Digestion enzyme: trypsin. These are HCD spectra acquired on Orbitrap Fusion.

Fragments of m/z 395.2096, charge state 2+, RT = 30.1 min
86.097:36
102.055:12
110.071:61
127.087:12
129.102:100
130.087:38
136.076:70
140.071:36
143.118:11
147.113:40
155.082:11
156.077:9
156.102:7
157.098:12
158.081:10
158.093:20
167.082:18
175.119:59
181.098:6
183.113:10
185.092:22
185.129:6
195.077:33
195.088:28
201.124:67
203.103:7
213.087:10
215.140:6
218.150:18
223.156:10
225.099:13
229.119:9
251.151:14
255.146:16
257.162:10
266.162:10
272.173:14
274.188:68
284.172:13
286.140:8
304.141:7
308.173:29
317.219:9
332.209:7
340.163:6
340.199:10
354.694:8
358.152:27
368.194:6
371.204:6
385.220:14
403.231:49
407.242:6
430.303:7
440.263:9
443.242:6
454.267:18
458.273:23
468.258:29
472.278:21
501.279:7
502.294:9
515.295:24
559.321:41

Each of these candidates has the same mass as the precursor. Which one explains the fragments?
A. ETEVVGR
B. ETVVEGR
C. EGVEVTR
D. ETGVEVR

Choose D, ETGVEVR.

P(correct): 99%
Fragment matches: 102.055 [a1], 158.093 [y1-NH3], 175.119 [y1], 203.103 [a2], 213.087 [b2-H2O], 257.162 [y2-NH3], 274.188 [y2], 286.140 [int(GVE)], 385.220 [y3-H2O], 403.231 [y3], 559.321 [y5]